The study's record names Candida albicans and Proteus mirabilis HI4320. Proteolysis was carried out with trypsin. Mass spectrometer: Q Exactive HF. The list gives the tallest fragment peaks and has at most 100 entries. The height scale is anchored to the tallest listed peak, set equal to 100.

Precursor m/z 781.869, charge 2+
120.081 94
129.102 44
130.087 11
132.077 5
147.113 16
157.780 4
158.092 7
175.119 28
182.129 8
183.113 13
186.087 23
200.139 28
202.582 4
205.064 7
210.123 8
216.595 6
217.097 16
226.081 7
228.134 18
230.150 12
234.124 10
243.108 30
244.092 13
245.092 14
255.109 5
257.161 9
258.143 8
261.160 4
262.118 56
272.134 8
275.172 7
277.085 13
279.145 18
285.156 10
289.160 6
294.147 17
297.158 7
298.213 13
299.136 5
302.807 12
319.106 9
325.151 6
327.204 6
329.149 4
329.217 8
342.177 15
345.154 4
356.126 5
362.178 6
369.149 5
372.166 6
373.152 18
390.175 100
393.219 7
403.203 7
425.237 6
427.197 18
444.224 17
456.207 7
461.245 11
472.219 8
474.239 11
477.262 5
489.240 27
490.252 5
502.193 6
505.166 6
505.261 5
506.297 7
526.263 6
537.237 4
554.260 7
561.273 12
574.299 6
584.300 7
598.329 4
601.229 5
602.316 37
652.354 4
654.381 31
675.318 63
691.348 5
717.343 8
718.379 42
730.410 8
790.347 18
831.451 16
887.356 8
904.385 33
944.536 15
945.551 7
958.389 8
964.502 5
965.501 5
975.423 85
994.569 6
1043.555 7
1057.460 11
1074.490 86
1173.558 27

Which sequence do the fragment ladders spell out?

The precursor at m/z 781.869, charge 2+, has a neutral mass of 1561.723 Da.

Beginning at water plus a proton (19.018), read the y ions from the C-terminus:
y1 175.119: +156.101 = R
y2 289.160: +114.041 = N
y3 403.203: +114.043 = N
y4 474.239: +71.036 = A
y5 561.273: +87.034 = S
y6 675.318: +114.045 = N
y7 790.347: +115.029 = D
y8 904.385: +114.038 = N
y9 975.423: +71.038 = A
y10 1074.490: +99.067 = V
y11 1173.558: +99.068 = V
From the last y ion up to MH+: 389.17 = an unassigned stretch

b fragments, read from the N-terminus, starting with one proton (1.007):
b2 262.118: +261.111 = a gap that could be F + N
b3 390.175: +128.057 = Q
b4 489.240: +99.065 = V

From these steps alone: <gap 261.111>QVVANDNSANNR.

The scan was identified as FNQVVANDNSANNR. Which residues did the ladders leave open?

261.111: FN, 261.111 by calculation
Its calculated mass is 1561.723 Da, and the precursor gives 1561.723.

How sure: secure, 99%
Fragment ions: 175.119 -> y1 +R; 289.160 -> y2 +N; 403.203 -> y3 +N; 474.239 -> y4 +A; 561.273 -> y5 +S; 675.318 -> y6 +N; 790.347 -> y7 +D; 904.385 -> y8 +N; 975.423 -> y9 +A; 1074.490 -> y10 +V; 1173.558 -> y11 +V; 262.118 -> b2 +FN; 390.175 -> b3 +Q; 489.240 -> b4 +V; 158.092 -> y1-NH3; 272.134 -> y2-NH3; 887.356 -> y8-NH3; 958.389 -> y9-NH3; 1057.460 -> y10-NH3; 245.092 -> b2-NH3; 372.166 -> b3-H2O; 373.152 -> b3-NH3; 472.219 -> b4-NH3; 234.124 -> a2; 362.178 -> a3; 186.087 -> AN internal; 200.139 -> QV-CO internal; 228.134 -> QV internal; 243.108 -> NQ internal; 285.156 -> VAN internal; 327.204 -> QVV internal; 342.177 -> NQV internal; 120.081 -> imm F